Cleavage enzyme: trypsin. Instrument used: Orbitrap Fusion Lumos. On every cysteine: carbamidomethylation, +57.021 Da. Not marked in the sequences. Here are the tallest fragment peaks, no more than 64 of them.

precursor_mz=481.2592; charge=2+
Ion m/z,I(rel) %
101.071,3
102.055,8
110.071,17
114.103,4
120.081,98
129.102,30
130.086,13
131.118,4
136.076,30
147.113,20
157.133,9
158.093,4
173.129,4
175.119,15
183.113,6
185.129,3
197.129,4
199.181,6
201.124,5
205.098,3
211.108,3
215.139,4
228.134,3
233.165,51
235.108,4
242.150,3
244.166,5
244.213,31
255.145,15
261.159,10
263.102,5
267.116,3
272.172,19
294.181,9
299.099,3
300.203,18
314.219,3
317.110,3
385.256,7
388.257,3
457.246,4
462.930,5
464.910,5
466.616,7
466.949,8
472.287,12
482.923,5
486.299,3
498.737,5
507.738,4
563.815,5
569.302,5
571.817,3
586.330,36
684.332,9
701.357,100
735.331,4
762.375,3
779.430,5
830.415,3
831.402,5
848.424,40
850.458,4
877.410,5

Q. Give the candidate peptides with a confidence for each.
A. LFDNSIPR (confidence 99%)

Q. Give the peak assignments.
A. F immonium at 120.081, y1-NH3 at 158.093, SI-CO internal at 173.129, y1 at 175.119, SI-H2O internal at 183.113, SI internal at 201.124, y4-NH3^2 at 228.134, a2 at 233.165, FD-CO internal at 235.108, y2-NH3 at 255.145, b2 at 261.159, FD internal at 263.102, y2 at 272.172, DNS-H2O internal at 299.099, DNS internal at 317.110, y3 at 385.256, y4 at 472.287, y5-NH3 at 569.302, y5 at 586.330, y6-NH3 at 684.332, y6 at 701.357, y7-H2O at 830.415, y7-NH3 at 831.402, y7 at 848.424